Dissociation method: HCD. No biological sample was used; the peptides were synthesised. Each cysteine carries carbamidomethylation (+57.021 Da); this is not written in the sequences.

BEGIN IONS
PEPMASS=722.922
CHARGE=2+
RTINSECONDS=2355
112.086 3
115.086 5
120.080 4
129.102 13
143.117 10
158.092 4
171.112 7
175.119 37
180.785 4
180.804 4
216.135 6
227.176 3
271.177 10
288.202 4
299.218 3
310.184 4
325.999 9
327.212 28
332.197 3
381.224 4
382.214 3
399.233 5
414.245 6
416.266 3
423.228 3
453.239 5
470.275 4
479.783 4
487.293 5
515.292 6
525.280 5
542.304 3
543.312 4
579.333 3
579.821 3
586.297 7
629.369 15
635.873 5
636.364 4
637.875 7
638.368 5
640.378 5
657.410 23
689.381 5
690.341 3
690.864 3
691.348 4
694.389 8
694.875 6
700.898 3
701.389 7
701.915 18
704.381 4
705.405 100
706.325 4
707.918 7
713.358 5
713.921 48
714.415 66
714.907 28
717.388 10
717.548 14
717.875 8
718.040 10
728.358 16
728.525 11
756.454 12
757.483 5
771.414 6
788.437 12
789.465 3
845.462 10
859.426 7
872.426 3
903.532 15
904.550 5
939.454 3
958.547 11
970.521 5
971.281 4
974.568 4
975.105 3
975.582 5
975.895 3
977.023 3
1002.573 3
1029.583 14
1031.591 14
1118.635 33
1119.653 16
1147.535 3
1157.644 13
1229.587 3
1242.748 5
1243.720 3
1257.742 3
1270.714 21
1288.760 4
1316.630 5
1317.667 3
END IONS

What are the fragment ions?
mz,ion
175.119,y1
288.202,y2
416.266,y3
487.293,y4
657.410,y6
903.532,y8
974.568,y9
1031.591,y10
1118.635,y11
637.875,y12^2
171.112,b2
327.212,b3
414.245,b4
542.304,b6
689.381,b7
788.437,b8
845.462,b9
423.228,b9^2
958.547,b10
479.783,b10^2
1029.583,b11
515.292,b11^2
1157.644,b12
579.333,b12^2
1270.714,b13
635.873,b13^2
158.092,y1-17
271.177,y2-17
399.233,y3-17
470.275,y4-17
640.378,y6-17
629.369,y12-17^2
310.184,b3-17
525.280,b6-17
771.414,b8-17
143.117,a2
299.218,a3
713.921,precursor-18^2
714.415,precursor-17^2
112.086,R-17 immonium
120.080,F immonium

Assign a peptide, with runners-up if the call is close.
GLRSGAFVGLAQLR (99%)

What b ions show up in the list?
b2, b3, b4, b6, b7, b8, b9, b10, b11, b12 and b13.

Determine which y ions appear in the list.
y1, y2, y3, y4, y6, y8, y9, y10, y11 and y12.

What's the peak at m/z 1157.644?
That's b12 at m/z 1157.644, in other words the first 12 residues (GLRSGAFVGLAQ), charge 1+.